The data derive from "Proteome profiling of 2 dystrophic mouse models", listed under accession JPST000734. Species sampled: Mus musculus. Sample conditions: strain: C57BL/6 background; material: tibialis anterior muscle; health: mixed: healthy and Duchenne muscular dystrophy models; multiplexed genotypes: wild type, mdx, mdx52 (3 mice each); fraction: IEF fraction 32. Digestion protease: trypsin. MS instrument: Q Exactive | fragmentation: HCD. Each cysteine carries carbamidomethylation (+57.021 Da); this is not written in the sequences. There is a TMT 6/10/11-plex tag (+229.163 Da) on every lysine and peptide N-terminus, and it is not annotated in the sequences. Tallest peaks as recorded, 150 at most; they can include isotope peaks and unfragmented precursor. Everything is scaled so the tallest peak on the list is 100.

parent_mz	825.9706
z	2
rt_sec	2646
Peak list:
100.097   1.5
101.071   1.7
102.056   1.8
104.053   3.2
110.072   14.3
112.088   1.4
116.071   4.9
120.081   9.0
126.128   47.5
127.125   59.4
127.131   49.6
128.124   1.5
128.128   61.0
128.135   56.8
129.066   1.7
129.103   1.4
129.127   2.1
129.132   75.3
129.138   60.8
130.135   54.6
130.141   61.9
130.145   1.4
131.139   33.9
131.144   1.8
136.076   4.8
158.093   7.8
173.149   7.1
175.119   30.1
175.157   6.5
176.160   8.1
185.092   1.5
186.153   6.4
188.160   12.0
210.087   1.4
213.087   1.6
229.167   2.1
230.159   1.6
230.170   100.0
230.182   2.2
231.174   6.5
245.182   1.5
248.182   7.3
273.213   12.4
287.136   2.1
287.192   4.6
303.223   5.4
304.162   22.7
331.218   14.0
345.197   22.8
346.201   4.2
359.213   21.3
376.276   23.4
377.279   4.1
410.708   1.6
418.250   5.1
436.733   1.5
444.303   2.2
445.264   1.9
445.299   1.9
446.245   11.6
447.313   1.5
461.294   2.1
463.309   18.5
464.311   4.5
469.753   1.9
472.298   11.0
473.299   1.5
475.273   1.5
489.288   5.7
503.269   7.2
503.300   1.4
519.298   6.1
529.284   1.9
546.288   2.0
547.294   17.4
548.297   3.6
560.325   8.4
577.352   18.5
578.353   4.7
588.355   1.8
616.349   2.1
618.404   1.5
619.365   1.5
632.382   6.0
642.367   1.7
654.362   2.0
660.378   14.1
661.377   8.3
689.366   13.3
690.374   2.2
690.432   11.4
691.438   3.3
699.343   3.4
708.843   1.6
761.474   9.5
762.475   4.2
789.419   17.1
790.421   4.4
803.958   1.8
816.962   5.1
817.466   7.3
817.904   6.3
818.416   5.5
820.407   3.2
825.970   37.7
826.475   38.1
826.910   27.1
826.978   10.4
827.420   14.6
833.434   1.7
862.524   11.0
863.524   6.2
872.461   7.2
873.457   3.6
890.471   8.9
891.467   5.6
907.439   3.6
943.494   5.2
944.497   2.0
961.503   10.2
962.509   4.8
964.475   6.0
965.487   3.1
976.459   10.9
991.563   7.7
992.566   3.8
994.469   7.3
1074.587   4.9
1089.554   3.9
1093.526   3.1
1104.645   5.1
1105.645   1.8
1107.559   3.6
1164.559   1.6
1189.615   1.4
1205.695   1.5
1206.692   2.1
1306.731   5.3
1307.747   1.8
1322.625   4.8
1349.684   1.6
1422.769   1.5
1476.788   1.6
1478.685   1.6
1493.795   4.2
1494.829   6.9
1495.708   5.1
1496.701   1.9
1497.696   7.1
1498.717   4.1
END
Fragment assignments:
ion	m/z
E immonium	102.056
reporter	126.128
reporter	127.125
reporter	127.131
reporter	128.124
reporter	128.128
reporter	128.135
reporter	129.127
reporter	129.132
reporter	129.138
reporter	130.135
reporter	130.141
reporter	130.145
reporter	131.139
reporter	131.144
whole tag	230.170
whole tag M+1	231.174
b1	345.197
b1 M+1	346.201
y1	376.276
y1 M+1	377.279
a2	418.250
y2-H2O	445.299
b2	446.245
y2	463.309
y2 M+1	464.311
a3	519.298
b3-H2O	529.284
b3	547.294
b3 M+1	548.297
y3-NH3	560.325
y3	577.352
y3 M+1	578.353
a4	632.382
b4-H2O	642.367
b4	660.378
b4 M+1	661.377
y4	690.432
y4 M+1	691.438
y5	761.474
y5 M+1	762.475
b5	789.419
b5 M+1	790.421
prec-H2O^2	816.962
prec-NH3^2	817.466
prec^2	825.970
prec^2 M+1	826.475
prec^2 M+2	826.978
y6	862.524
y6 M+1	863.524
b6-H2O	872.461
b6-H2O M+1	873.457
b6	890.471
b6 M+1	891.467
b7-H2O	943.494
b7-H2O M+1	944.497
b7	961.503
b7 M+1	962.509
y7	991.563
y7 M+1	992.566
b8	1074.587
y8	1104.645
y8 M+1	1105.645
y9	1205.695
y9 M+1	1206.692
y10	1306.731
First choice: DTTLETALNSK
Probability: 99%
Close rivals: nothing close
Mods: only the fixed ones | Elemental formula: C65[13C]8H125N15[15N]2O25 | Mass error: +1.5 ppm | Share of listed intensity explained: 71% | Bonds covered: 10 of 10 | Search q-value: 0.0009 | Species: Mus musculus | Measured neutral mass: 1649.927 Da | Order not shown by the fragments: none
Probable second peptide in the scan: TGTAEMSSILEER, charge 2, m/z 826.92; its peaks: y1 175.119, y2 304.162, b3 489.288, y4 546.288, b5 689.366, b6 820.407, y7 833.434, b7 907.439, y8 964.475, b8 994.469, y9 1093.526, b9 1107.559, y10 1164.559, y12 1322.625, b11 1349.684